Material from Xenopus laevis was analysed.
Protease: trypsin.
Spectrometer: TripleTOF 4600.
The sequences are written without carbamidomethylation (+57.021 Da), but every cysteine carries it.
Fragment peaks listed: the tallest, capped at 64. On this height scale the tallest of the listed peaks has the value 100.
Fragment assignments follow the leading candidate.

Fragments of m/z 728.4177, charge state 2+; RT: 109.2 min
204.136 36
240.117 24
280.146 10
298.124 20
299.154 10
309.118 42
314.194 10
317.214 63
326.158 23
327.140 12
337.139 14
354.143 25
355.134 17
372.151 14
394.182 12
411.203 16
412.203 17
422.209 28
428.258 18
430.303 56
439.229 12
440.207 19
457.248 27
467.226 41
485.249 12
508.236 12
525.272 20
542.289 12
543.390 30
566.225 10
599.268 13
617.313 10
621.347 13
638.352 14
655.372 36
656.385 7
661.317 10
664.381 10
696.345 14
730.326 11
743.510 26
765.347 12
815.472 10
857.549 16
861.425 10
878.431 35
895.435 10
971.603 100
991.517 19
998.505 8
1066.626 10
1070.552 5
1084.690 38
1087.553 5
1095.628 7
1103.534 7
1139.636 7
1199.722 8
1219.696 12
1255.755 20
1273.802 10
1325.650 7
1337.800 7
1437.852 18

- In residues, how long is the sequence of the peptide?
  Length: 14 residues.

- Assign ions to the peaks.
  {"204.14": "y2 +GK", "317.21": "y3 +L", "430.30": "y4 +I", "543.39": "y5 +L", "743.51": "y7 +SL", "857.55": "y8 +N", "971.60": "y9 +N", "1084.69": "y10 +I", "1255.76": "y12 +GN", "372.15": "b4", "599.27": "b6 +IN", "655.37": "y13-NH3²⁺", "354.14": "b4-H2O", "467.23": "b5-H2O", "895.44": "b9-H2O"}

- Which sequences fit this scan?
  EAGNINNSLLILGK [very high, 99%]

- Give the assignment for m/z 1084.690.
  The signal at m/z 1084.690 corresponds to y10, namely the last 10 residues (INNSLLILGK), charge 1+.

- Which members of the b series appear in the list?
  b4 and b6.